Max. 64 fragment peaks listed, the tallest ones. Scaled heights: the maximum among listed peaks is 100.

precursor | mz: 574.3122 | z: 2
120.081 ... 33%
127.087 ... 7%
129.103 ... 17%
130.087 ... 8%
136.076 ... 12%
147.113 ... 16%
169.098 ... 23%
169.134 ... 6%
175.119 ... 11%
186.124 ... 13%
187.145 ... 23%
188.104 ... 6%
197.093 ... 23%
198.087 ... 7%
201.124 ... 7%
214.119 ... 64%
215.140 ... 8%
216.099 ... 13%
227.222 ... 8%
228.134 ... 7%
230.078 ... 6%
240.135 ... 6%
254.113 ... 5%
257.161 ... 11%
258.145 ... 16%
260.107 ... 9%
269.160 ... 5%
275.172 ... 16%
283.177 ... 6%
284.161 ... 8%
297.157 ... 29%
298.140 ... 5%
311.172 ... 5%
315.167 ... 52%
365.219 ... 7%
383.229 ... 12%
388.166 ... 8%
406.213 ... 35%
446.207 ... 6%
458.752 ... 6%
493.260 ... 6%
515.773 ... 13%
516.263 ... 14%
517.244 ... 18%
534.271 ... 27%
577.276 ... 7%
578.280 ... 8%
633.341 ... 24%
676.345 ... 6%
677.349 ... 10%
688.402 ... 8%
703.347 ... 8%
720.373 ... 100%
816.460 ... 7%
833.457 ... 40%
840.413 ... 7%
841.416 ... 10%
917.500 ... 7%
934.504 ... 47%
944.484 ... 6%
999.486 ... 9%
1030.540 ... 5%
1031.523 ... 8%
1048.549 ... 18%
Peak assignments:
129.103  y1-H2O
130.087  y1-NH3
147.113  y1
186.124  a2
187.145  int(TL-CO)
188.104  int(NT-CO)
197.093  b2-NH3
198.087  int(NT-H2O)
201.124  int(LS)
214.119  b2
215.140  int(TL)
216.099  int(NT)
228.134  int(VQ)
257.161  y2-H2O
258.145  y2-NH3
260.107  int(QM)
275.172  y2
297.157  b3-H2O
298.140  b3-NH3
315.167  b3
388.166  int(QMQ)
406.213  y3
446.207  int(SVQM)
458.752  y8-H2O++
515.773  y9-H2O++
516.263  y9-NH3++
517.244  y4-NH3
534.271  y4
633.341  y5
703.347  y6-NH3
720.373  y6
833.457  y7
934.504  y8
1030.540  y9-H2O
1031.523  y9-NH3
1048.549  y9
Ranking:
* VNTLSVQMQK - 0.99
PTMs: none
Monoisotopic mass: 1146.6067 Da
Error: +2.7 ppm
Explained intensity: 74%
Backbone bonds with an ion: 9 of 9
From protein: Trifunctional enzyme subunit alpha, mitochondrial (hadhab, A3KMH5)
Residues the ladder does not order: none

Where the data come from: Sample: Danio rerio. Digested with trypsin. Fragmentation = HCD.